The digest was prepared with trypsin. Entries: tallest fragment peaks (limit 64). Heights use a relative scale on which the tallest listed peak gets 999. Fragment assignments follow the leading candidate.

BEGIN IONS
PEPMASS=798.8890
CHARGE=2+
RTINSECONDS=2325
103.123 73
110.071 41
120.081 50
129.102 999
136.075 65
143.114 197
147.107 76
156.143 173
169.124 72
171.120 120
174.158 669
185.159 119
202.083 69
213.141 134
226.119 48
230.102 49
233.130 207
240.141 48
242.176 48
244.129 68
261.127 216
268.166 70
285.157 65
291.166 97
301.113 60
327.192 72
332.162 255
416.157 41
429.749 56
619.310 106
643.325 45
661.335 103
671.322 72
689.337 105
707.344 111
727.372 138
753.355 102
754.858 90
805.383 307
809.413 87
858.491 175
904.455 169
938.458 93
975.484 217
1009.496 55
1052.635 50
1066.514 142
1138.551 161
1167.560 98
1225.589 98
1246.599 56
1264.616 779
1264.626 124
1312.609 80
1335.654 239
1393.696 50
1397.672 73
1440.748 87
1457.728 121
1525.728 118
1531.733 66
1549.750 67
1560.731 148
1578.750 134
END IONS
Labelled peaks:
y3 +SGK: 291.166
y6 +NDV: 619.310
y7 +W: 805.383
y8 +V: 904.455
y9 +A: 975.484
y10 +Y: 1138.551
y11 +S: 1225.589
y12 +S: 1312.609
b3 +GIN: 285.157
y1-H2O: 129.102
imm(Y): 136.075
Peptide candidates:
1) GINSSYAVWNDVSGK (prob. 0.99)
Modifications: none
Monoisotopic mass: 1595.7580 Da
Intensity explained: 26%
Bond coverage: 8 of 14
Precursor neutral mass: 1595.763 Da